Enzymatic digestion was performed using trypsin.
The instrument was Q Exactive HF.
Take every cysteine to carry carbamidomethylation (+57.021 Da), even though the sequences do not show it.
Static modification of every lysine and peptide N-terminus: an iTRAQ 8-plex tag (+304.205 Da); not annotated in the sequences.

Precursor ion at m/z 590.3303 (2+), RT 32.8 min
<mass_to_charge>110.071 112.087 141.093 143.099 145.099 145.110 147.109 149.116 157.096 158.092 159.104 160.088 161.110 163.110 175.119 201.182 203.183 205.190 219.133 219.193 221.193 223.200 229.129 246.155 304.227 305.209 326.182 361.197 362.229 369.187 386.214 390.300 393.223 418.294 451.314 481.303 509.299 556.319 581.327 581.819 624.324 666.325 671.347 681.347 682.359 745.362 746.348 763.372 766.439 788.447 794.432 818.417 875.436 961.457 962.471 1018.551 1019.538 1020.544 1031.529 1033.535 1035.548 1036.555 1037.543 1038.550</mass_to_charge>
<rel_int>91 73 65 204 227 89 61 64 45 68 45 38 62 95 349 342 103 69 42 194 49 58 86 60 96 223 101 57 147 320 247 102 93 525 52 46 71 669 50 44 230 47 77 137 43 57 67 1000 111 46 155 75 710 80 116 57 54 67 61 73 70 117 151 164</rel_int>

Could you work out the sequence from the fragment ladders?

Neutral precursor mass: 1178.646 Da, from m/z 590.3303 at charge 2+.

The y series goes from the C-terminus, and its starting value is water plus a proton (19.018):
y1 175.119: +156.101 = R
y ion 386.214: +211.095 = perhaps N + P (order unknown)
y ion 556.319: +170.105 = perhaps A + V, or G + L/I (order unknown)
y ion 671.347: +115.028 = D
y ion 818.417: +147.070 = F
Mass difference, last y ion to MH+: 361.24 = G with the terminal +304.21

From a start of one proton (1.007), the b ions read from the N-terminal end:
b1 362.229: +361.222 = G with the terminal +304.21
b2 509.299: +147.070 = F
b3 624.324: +115.025 = D
b4 681.347: +57.023 = G
b5 794.432: +113.085 = L/I

Result: GFDGL[gap 211.095]R, incomplete where a mass is shown. Each L may be isoleucine.

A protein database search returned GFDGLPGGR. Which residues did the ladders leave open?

PGG weighs 211.096, for the gap of 211.095.
The whole peptide comes to 1178.635 Da, against 1178.646 measured.

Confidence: 0.90
Matched peaks:
y1 175.119
y4 386.214
y6 556.319
y7 671.347
y8 818.417
b1 362.229
b2 509.299
b3 624.324
b4 681.347
b5 794.432
y1-NH3 158.092
y4-NH3 369.187
a2 481.303
a5 766.439
p-H2O++ 581.327
p-NH3++ 581.819
imm. R-NH3 112.087
whole tag 305.209